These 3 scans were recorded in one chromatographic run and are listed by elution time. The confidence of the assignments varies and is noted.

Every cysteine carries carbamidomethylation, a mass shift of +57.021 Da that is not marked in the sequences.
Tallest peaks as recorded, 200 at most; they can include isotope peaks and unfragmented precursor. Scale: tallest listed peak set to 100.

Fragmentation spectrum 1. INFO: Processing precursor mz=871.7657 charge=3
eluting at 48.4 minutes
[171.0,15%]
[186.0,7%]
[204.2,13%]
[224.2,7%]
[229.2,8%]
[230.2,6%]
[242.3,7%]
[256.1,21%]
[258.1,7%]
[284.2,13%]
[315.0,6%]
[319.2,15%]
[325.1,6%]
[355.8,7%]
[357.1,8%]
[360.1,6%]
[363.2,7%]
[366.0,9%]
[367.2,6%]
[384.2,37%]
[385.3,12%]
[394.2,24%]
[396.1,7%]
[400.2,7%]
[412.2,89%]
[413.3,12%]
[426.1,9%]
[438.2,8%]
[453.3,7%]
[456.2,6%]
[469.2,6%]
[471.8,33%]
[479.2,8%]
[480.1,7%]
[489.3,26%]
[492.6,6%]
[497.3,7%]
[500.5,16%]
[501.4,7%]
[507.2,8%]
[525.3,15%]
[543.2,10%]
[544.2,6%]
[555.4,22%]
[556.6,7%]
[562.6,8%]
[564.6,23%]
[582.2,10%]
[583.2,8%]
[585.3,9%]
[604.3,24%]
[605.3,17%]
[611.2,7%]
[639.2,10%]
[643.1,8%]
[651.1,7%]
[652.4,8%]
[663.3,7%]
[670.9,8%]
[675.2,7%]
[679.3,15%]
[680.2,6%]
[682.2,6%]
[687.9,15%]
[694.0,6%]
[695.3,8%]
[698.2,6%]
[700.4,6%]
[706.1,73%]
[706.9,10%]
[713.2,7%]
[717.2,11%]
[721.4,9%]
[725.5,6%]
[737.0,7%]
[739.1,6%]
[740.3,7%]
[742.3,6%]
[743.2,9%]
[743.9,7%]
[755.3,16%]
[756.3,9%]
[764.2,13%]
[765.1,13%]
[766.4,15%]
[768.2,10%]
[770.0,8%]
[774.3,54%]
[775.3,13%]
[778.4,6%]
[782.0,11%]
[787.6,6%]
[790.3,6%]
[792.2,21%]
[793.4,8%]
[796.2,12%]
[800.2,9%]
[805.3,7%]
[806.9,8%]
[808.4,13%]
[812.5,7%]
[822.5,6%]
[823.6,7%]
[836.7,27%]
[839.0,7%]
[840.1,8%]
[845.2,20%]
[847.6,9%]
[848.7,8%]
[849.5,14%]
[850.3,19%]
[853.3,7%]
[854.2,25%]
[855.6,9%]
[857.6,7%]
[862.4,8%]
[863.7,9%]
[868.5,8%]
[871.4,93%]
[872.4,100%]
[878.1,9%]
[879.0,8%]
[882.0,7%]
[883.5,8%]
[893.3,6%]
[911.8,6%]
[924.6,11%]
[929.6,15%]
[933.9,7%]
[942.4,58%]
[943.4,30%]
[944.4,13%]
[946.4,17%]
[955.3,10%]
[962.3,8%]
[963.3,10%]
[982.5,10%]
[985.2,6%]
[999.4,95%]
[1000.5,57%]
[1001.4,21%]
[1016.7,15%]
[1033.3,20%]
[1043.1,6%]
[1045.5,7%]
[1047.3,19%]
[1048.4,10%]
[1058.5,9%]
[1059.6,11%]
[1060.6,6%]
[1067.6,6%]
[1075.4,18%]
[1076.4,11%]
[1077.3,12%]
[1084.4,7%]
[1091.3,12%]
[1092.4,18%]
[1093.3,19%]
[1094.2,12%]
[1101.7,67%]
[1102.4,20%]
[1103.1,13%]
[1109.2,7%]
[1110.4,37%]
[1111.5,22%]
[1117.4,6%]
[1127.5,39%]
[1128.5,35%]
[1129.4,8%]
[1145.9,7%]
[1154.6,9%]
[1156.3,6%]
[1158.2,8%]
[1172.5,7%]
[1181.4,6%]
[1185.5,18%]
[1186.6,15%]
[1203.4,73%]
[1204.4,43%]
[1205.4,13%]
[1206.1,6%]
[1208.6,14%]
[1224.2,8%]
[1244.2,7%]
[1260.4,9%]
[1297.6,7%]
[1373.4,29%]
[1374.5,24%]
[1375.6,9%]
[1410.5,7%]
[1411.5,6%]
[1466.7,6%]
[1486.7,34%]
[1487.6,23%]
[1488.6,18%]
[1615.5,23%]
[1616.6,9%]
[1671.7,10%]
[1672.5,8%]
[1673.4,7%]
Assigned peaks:
y2 +GK: 204.2
y3 +D: 319.2
y5 +GL: 489.3
y6 +D: 604.3
y7 +L: 717.2
y8 +G: 774.3
y9 +A: 845.2
y10 +P: 942.4
y10²⁺: 471.8
y11 +G: 999.4
y12 +Q: 1127.5
y14 +GI: 1297.6
y15²⁺ +P(ox): 706.1
y22²⁺: 1016.7
y24²⁺ +P(ox)G: 1101.7
y25²⁺ +L: 1158.2
b5: 412.2
b7 +P(ox)G: 582.2
b8 +P: 679.3
b11 +P(ox)GP: 946.4
b14 +P(ox)GS: 1203.4
b16 +P(ox)G: 1373.4
b17 +I: 1486.7
b17²⁺: 743.9
b19 +QG: 1671.7
y2-H2O: 186.0
b5-H2O: 394.2
b14-H2O: 1185.5
b5 iso1: 413.3
b8 iso1: 680.2
y8 iso1: 775.3
y10 iso1: 943.4
y11 iso1: 1000.5
b14 iso1: 1204.4
b16 iso1: 1374.5
b17 iso1: 1487.6
b19 iso1: 1672.5
Interpretation: GPSGLP(ox)GPP(ox)GPP(ox)GSP(ox)GIQGPAGLDGLDGK
Certainty: moderate
Also possible: none

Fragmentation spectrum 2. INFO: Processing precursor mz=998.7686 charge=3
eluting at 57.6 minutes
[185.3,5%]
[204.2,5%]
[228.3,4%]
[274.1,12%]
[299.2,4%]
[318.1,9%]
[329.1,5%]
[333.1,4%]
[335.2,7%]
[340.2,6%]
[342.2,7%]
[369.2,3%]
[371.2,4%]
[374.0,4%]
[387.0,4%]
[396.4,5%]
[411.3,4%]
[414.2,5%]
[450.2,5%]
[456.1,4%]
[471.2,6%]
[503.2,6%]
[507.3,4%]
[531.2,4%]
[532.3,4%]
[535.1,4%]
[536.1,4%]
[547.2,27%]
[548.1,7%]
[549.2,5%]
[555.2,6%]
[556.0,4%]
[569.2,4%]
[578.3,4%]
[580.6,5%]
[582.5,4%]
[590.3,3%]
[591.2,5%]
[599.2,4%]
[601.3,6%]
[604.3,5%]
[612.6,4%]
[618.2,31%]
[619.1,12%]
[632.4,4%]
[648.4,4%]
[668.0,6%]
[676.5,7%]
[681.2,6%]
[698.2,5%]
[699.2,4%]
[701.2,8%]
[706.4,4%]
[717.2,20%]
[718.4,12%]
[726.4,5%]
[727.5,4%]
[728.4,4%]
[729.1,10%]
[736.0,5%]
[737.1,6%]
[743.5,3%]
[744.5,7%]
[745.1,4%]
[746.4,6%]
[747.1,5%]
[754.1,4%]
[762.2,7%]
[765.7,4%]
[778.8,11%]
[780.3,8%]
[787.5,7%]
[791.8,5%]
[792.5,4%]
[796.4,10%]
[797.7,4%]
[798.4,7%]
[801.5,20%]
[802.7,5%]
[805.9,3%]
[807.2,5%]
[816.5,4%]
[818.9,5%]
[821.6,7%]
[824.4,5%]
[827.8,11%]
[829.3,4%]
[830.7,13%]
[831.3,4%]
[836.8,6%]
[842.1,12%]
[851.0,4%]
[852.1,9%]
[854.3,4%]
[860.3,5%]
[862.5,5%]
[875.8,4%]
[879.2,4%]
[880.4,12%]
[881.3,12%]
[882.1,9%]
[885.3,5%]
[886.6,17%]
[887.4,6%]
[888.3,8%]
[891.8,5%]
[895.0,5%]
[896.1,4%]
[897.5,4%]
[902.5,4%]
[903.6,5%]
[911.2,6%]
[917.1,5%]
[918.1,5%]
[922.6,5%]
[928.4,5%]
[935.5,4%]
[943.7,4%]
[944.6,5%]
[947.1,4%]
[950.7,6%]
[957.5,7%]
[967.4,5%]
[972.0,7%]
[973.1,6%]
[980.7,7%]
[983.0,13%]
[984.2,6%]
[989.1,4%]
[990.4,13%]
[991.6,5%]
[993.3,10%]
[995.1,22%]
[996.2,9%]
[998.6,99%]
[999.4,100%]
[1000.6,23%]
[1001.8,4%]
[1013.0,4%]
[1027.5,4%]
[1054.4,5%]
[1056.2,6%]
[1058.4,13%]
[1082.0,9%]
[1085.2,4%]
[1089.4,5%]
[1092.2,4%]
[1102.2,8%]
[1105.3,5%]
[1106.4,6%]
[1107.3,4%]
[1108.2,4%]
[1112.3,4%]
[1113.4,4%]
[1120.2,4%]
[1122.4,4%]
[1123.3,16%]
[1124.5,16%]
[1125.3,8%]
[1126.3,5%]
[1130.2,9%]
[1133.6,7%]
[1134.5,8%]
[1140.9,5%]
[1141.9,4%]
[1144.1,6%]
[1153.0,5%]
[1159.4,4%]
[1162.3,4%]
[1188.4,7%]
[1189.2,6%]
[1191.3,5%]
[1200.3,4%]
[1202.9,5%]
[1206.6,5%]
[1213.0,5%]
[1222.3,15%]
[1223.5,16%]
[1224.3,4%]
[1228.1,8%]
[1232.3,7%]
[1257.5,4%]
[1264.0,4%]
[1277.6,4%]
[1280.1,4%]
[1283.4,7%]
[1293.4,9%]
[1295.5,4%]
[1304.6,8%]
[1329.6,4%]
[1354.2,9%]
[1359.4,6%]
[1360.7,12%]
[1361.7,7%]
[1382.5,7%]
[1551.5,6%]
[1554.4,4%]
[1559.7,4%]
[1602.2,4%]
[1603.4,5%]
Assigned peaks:
y2 +CR: 335.2
y3 +D: 450.2
y4 +P: 547.2
y5 +A: 618.2
y6 +V: 717.2
y7 +Y: 880.4
y8 +D: 995.1
y9 +Q: 1123.3
y10 +V: 1222.3
y11 +A: 1293.4
y19²⁺: 1058.4
y21²⁺ +EC: 1202.9
y24²⁺ +ADE: 1360.7
b2 +LC: 274.1
b13²⁺: 765.7
b14²⁺ +A: 801.5
b15²⁺ +V: 851.0
b16²⁺ +A: 886.6
y4 iso1: 548.1
y5 iso1: 619.1
y8 iso1: 996.2
Interpretation: LCADEECSHPISMAVAVQDYVAPDCR picked at isotope +1
Certainty: very strong
Also possible: none
Source protein: MIA SH3 domain containing (MIA, A0A8D0Q6L4)
Protein positions: 34-59
Residues whose order the peaks leave open: L1-C2, A3-E5, E6-C7, S8-M13, C25-R26

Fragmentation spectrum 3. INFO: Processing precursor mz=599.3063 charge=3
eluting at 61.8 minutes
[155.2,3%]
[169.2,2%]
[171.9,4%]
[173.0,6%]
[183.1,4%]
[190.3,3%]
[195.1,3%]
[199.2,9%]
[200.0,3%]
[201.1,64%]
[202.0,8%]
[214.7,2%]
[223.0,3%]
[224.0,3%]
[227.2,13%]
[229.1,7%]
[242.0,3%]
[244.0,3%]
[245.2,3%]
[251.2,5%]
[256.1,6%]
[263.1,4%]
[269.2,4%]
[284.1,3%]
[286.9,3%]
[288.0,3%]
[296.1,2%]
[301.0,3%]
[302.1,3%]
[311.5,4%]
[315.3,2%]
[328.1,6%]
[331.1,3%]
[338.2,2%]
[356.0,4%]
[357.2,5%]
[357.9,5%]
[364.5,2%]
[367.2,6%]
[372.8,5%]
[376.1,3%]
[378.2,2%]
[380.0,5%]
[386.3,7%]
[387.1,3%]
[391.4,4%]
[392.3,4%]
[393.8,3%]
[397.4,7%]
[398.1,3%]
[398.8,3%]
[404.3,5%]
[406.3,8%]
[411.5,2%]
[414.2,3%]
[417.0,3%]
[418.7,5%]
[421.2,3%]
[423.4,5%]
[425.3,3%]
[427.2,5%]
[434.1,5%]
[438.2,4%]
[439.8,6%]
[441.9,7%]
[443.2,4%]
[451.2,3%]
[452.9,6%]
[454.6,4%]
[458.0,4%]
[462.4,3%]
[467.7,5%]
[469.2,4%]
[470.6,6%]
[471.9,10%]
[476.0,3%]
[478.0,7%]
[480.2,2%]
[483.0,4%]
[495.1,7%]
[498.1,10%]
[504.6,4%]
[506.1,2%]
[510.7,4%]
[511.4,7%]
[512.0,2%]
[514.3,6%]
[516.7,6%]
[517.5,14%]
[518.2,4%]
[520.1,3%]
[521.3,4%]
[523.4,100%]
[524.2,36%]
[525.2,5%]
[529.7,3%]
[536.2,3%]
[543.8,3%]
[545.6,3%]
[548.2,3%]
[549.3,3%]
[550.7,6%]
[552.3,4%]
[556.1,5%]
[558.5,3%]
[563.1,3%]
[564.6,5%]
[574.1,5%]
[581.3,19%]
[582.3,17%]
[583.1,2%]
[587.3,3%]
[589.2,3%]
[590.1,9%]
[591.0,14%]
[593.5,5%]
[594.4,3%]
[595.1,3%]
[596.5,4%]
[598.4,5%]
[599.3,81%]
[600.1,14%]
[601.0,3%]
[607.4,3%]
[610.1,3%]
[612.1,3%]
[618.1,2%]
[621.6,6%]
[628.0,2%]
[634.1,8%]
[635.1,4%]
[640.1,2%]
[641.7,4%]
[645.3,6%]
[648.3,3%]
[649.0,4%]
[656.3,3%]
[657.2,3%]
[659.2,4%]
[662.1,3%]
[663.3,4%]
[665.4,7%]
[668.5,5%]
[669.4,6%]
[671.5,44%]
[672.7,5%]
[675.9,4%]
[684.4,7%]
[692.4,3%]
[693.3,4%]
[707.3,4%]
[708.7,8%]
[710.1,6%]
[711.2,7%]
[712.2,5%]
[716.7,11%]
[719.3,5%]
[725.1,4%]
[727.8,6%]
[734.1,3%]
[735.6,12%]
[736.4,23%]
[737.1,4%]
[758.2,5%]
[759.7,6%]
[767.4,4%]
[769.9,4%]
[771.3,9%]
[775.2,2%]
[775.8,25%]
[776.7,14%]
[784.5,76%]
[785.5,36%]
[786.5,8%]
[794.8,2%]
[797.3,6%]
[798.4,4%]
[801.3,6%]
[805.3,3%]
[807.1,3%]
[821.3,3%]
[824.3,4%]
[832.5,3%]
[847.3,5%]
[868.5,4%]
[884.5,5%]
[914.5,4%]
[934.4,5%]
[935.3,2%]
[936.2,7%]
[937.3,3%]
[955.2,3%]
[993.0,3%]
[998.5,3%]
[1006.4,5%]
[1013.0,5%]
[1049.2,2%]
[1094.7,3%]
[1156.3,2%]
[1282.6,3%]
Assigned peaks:
y1 +K(+8): 155.2
y2 +N: 269.2
y3 +H: 406.3
y4 +D: 521.3
y6 +HL: 771.3
y7 +L: 884.5
y11²⁺: 671.5
y12²⁺ +E: 735.6
y13²⁺ +P: 784.5
y13³⁺: 523.4
b2 +DL: 229.1
b6: 669.4
y13-H2O³⁺: 517.5
a2: 201.1
y13-NH3²⁺ or y13-H2O²⁺: 775.8
Interpretation: DLPETLNELHLDHNK(+8)
Certainty: very strong
Also possible: none
Residues whose order the peaks leave open: D1-L2, T5-L6, N7-E8, H10-L11

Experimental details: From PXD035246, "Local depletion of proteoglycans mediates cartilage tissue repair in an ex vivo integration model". The sample derives from Sus scrofa domesticus. Explants homogenized in Tris with inhibitors, reduced with DTT, alkylated with iodoacetamide, GuHCl resuspension, trypsin digestion, C18 SPE; nanoLC on 50 cm EASY-Spray C18, 60 min gradient, Orbitrap Fusion Lumos DDA with CID ion-trap MS2. Conditions of this sample: material: articular cartilage explant; medium: SILAC DMEM with 10% dialyzed FBS, heavy arginine and lysine. Protease: trypsin. Recorded with HCD fragmentation (instrument: Orbitrap Fusion Lumos). Low-resolution MS/MS; allow 0.5 m/z on fragment masses.